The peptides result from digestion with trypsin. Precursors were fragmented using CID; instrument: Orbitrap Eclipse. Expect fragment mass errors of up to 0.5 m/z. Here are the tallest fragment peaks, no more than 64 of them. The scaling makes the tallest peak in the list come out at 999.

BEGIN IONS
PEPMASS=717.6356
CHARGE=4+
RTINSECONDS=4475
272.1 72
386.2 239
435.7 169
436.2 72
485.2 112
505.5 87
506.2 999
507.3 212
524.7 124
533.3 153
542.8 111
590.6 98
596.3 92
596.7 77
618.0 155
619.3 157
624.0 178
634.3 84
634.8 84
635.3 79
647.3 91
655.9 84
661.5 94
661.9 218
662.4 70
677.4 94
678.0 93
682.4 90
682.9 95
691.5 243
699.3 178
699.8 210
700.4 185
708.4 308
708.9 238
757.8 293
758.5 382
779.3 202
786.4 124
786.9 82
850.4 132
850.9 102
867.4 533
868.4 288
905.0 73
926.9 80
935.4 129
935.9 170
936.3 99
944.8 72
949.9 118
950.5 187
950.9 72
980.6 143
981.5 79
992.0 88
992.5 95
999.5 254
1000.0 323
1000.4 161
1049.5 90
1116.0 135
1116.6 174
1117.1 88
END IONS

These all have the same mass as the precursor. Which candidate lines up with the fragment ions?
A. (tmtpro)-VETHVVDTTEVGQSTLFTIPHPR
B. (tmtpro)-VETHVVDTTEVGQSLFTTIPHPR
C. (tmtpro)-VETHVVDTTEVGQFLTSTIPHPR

Choice A ((tmtpro)-VETHVVDTTEVGQSTLFTIPHPR). A count of matched b and y ions gives 23 for A, 21 for B and 21 for C.

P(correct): 0.99
Ions assigned: 272.1 = y2+, 506.2 = y4+, 619.3 = y5+, 867.4 = y7+, 980.6 = y8+, 677.4 = y12++, 950.5 = y17++, 1000.0 = y18++, 1049.5 = y19++, 779.3 = y21+++, 533.3 = b2+, 634.3 = b3+, 386.2 = b4++, 435.7 = b5++, 542.8 = b7++, 708.4 = b10++, 757.8 = b11++, 786.4 = b12++, 850.9 = b13++, 944.8 = b15++, 485.2 = b6++ or y13+++, 507.3 = y4+ isotope, 868.4 = y7+ isotope, 981.5 = y8+ isotope